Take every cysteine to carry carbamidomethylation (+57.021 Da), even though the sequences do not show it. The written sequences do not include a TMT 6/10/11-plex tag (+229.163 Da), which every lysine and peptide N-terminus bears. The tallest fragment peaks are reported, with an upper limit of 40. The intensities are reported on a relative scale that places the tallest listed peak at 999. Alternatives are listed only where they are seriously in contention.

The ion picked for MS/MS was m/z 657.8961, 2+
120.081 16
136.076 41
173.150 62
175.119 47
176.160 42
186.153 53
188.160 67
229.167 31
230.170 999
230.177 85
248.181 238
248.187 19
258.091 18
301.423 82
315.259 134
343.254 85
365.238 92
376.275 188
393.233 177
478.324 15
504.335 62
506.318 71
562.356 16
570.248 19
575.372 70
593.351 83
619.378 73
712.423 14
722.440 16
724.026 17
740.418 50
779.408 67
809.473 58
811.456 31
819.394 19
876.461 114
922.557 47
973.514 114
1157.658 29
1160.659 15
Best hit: YISFAQK
Confidence in the match: 99%
Intensity explained: 58%; Measured neutral mass: 1313.778 Da; Order not shown by the fragments: none
Peak identities: 120.081 = immonium F; 136.076 = immonium Y; 230.170 = whole tag; 365.238 = a1; 376.275 = y1; 393.233 = b1; 478.324 = a2; 504.335 = y2; 506.318 = b2; 575.372 = y3; 593.351 = b3; 712.423 = a4; 722.440 = y4; 740.418 = b4; 809.473 = y5; 811.456 = b5; 922.557 = y6

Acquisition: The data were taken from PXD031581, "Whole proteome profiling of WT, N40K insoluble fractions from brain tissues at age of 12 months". Sampled organism(s): Mus musculus. The sample: run type: fraction series; material: hippocampus; time: 12 months of age; extract: RIPA-insoluble fraction (8 M urea, 2% SDS); tmt mix: wild type and N40K transgenic; fraction: 32. Enzyme used for proteolysis: trypsin. Recorded with HCD fragmentation (instrument: Q Exactive HF).